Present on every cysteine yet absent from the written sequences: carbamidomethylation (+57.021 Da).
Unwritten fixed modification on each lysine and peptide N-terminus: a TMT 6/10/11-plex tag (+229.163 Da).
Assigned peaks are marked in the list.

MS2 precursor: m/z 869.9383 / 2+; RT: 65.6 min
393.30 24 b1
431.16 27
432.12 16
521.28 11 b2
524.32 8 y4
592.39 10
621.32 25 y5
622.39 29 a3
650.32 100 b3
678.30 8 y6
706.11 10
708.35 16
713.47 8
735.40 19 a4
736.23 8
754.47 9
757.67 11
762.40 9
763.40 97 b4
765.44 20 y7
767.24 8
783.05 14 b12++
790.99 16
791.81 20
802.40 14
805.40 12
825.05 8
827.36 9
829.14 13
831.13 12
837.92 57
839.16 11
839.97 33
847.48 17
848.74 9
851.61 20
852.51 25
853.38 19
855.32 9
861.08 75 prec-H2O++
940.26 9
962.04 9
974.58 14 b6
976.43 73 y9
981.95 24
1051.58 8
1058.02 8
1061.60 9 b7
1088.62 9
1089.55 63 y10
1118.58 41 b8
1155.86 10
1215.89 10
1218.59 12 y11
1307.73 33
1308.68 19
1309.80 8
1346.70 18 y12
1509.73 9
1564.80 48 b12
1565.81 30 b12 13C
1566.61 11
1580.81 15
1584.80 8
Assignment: YQELPNSGPPHDR
Chance of being right: 99%
Modified residues: only the fixed ones
Calculated mass: 1737.8637 Da
Precursor mass error: -1.0 ppm
Matched intensity: 54%
From protein: Interferon-induced, double-stranded RNA-activated protein kinase (EIF2AK2, P19525)
Position in protein: 27-39
Species: Homo sapiens
Residues the ladder does not order: P5-N6, P10-D12

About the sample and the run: The sample was obtained from Homo sapiens. The study used BioID2 proximity labeling in intact cells to find proteins that selectively interact with the GTP-bound (active) form of Gαi1. Biotinylated proteins from cells expressing BioID2-tagged Gαi1 constructs, including a constitutively active mutant, were compared by TMT 10-plex quantitative proteomics. All conditions are multiplexed in one pooled, fractionated sample. Protease: trypsin. Fragmentation by CID; spectra measured on Orbitrap Fusion. Fragments were measured at unit resolution, so match them within 0.5 m/z.